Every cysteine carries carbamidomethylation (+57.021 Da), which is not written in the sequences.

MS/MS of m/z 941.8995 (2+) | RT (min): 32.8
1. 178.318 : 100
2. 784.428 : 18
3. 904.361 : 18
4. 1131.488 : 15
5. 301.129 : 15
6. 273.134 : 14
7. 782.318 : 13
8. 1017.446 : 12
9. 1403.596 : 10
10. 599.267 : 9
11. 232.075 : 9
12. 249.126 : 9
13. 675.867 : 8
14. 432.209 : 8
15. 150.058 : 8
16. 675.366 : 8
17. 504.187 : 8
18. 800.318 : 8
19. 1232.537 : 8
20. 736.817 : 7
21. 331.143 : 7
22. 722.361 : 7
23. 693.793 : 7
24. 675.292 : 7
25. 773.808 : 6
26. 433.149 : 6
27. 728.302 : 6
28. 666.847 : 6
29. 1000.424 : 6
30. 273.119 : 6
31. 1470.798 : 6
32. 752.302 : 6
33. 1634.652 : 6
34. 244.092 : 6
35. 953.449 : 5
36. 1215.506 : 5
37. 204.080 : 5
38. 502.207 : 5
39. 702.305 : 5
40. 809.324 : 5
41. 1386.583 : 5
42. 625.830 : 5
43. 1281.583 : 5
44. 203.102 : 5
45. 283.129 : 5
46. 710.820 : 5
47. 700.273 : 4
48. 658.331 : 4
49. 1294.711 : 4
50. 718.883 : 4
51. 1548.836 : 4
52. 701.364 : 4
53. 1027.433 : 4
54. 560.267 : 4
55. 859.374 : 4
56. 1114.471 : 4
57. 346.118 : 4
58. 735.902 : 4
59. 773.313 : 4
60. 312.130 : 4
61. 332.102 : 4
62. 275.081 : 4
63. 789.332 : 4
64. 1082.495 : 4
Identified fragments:
| m/z | ion |
|---|---|
| 150.058 | y1 |
| 249.126 | y2 |
| 752.302 | y7 |
| 432.209 | b4 |
| 560.267 | b5 |
| 675.292 | b6 |
| 789.332 | b7 |
| 904.361 | b8 |
| 1017.446 | b9 |
| 1131.488 | b10 |
| 1232.537 | b11 |
| 1403.596 | b13 |
| 702.305 | b13²⁺ |
| 782.318 | b14²⁺ |
| 1634.652 | b15 |
| 1000.424 | b9-NH3 |
| 1114.471 | b10-NH3 |
| 1215.506 | b11-NH3 |
| 1386.583 | b13-NH3 |
| 693.793 | b13-NH3²⁺ |
| 773.313 | b14-H2O²⁺ |
| 773.808 | b14-NH3²⁺ |
| 809.324 | b15-NH3²⁺ |
| 273.119 | int NTG |
| 331.143 | int CAV |
| 332.102 | int GNC |
| 346.118 | int NCA |
| 433.149 | int TGNC |
Interpretation: STKDQDNDLNTGNCAVM
Chance of being right: 99%
Other possibilities: none found
Modified residues: only the fixed ones | Elemental formula: C72H119N23O32S2 | Protein match: Ficolin-2 (FCN2, Q15485) | Protein positions: 244-260 | Species: Homo sapiens | Neutral mass: 1881.784 Da | Stretches of unproven order: S1-D4, G12-N13

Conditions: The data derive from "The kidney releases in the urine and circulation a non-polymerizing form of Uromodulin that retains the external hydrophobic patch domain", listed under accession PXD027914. This sample is of Homo sapiens origin. Recorded for this sample: method: Orbitrap Fusion Lumos, chymotrypsin digest, EThcD. Digest: chymotrypsin. Fragmentation = HCD.